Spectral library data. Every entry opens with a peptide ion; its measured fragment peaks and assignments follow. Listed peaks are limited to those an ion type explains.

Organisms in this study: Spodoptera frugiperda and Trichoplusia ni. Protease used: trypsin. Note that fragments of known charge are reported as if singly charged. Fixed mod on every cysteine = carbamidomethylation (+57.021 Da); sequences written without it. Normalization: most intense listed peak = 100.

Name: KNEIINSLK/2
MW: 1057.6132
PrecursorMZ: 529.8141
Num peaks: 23
129.1024 58 y1-H2O+
130.0861 14 y1-NH3+
147.1135 33 y1+
200.1394 4 int IN-CO
226.1199 5 b2-NH3+
228.1335 5 int IN
243.1417 3 b2+
244.0921 6 int NE
260.1972 6 y2+
341.2178 7 int IIN
347.2297 7 y3+
357.1766 4 int NEI
372.1854 3 b3+
444.2430 5 y4-NH3+
461.2722 15 y4+
521.3038 32 p-NH3++
574.3587 19 y5+
687.4431 20 y6+
782.3988 5 b7-NH3+
799.4355 20 b7+
816.4857 37 y7+
913.4986 6 y8-NH3+
930.5276 100 y8+
ID confidence: near certain

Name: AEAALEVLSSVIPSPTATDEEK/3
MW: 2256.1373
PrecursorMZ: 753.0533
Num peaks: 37
157.0971 5 int PS-CO
173.0919 4 a2+
185.0923 6 int PS
201.0872 7 b2+
243.1328 2 int LE
252.1338 2 int PTA-H2O
256.1282 1 int SSV-H2O
270.1450 2 int PTA
272.1246 7 b3+
274.1381 1 int SSV
276.1529 1 y2+
314.1688 3 int ALE
342.2017 2 int LEV
343.1585 3 b4+
385.2095 3 int EAAL
456.2434 3 b5+
486.2197 2 int PTATD
489.2260 2 y9++
520.2270 3 y4+
585.2906 8 b6+
621.2703 5 y5+
656.3620 2 a7+
684.3572 15 b7+
692.3083 6 y6+
793.3596 5 y7+
797.4421 14 b8+
866.4638 2 b9-H2O+
872.4040 3 y8-H2O+
884.4812 5 b9+
890.4114 52 y8+
953.4900 3 b10-H2O+
959.4239 1 y9-H2O+
977.4420 10 y9+
1052.5575 3 b11-H2O+
1056.4865 9 y10-H2O+
1074.4965 100 y10+
1187.5769 5 y11+
ID confidence: near certain

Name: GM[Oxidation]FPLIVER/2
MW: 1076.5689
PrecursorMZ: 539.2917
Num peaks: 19
120.0811 5 F immonium
141.0659 3 b2-CH4SO+
175.1189 5 y1+
183.1496 3 int PL-CO
201.1233 5 int VE-CO
205.0644 30 b2+
211.1442 3 int PL
217.1355 4 int FP-CO
229.1182 5 int VE
245.1311 3 int FP
288.1353 3 b3-CH4SO+
304.1623 3 y2+
352.1310 4 b3+
358.2136 1 int FPL
403.2305 7 y3+
516.3150 9 y4+
629.4010 10 y5+
726.4516 100 y6+
873.5206 53 y7+
ID confidence: near certain

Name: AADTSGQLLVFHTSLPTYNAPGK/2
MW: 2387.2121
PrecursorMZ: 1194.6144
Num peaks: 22
147.1127 6 y1+
204.1344 10 y2+
301.1873 100 y3+
359.1531 5 b4+
372.2245 21 y4+
476.2140 7 int PTYN
486.2686 10 y5+
547.2534 9 int PTYNA
649.3318 8 y6+
744.3516 18 b8+
830.4114 8 y8-NH3+
847.4322 53 y8+
857.4418 10 b9+
1047.5376 7 y10+
1148.5912 10 y11+
1240.6227 8 b12+
1285.6636 10 y12+
1432.7340 38 y13+
1513.7822 7 y14-H2O+
1523.7881 42 b15-H2O+
1541.7970 26 b15+
2388.2283 80 p+
ID confidence: near certain

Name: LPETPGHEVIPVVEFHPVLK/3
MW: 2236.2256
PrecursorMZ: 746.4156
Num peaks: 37
147.1130 1 y1+
169.1335 12 int PV-CO
183.1495 3 a2+
197.1286 12 int PV
211.1439 3 b2+
227.1026 5 int PE
260.1967 4 y2+
296.1987 2 int PVV
328.1519 2 int PET
340.1903 1 b3+
366.6875 3 b7++
421.1807 3 int PGHE
422.2014 1 b8-H2O++
425.2423 2 int PVVE
441.2346 2 b4+
456.3189 22 y4+
484.7813 3 y8++
513.2490 1 int VEFH
520.2547 7 int PGHEV
537.2858 2 b10++
572.3084 2 int PVVEF
593.3798 4 y5+
633.3397 10 int PGHEVI
709.3661 18 int PVVEFH
732.3648 2 b7+
740.4418 7 y6+
861.4099 46 b8+
869.4875 18 y7+
932.4889 16 a9+
942.4660 4 b9-H2O+
960.4788 64 b9+
968.5596 31 y8+
1045.5707 5 a10+
1067.6312 10 y9+
1073.5680 23 b10+
1164.6799 100 y10+
1277.7709 5 y11+
ID confidence: near certain